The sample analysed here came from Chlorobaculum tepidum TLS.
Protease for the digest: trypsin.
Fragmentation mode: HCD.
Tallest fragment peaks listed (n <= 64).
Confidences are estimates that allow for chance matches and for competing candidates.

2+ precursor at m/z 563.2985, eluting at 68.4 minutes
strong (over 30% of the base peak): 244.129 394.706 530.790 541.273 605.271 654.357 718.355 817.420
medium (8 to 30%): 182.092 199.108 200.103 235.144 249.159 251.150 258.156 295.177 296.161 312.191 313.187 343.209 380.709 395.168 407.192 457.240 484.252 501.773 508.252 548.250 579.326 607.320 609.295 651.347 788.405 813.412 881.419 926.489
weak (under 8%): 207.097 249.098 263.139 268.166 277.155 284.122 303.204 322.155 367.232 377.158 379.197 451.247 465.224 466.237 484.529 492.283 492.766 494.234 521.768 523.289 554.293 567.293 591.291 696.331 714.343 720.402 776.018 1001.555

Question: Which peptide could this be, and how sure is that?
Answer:
1. QALVEQHLTS (99%)

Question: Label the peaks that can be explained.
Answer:
182.092	b2-H2O
200.103	b2
207.097	y2
295.177	b3-H2O
296.161	b3-NH3
313.187	b3
377.158	int. EQH-H2O
394.706	b7-H2O^2+
395.168	int. EQH
451.247	b8-H2O^2+
457.240	y4
494.234	int. VEQH
501.773	b9-H2O^2+
508.252	int. EQHL
523.289	b5-H2O
554.293	precursor-H2O^2+
567.293	y5-H2O
651.347	b6-H2O
696.331	y6-H2O
714.343	y6
788.405	b7-H2O
813.412	y7
926.489	y8
Probably mixed in: SGVYLGPEM(+15.99)R [z=2] - b3 244.129, y2 322.155, b4 407.192, y4 548.250, y5 605.271, y6 718.355, y7 881.419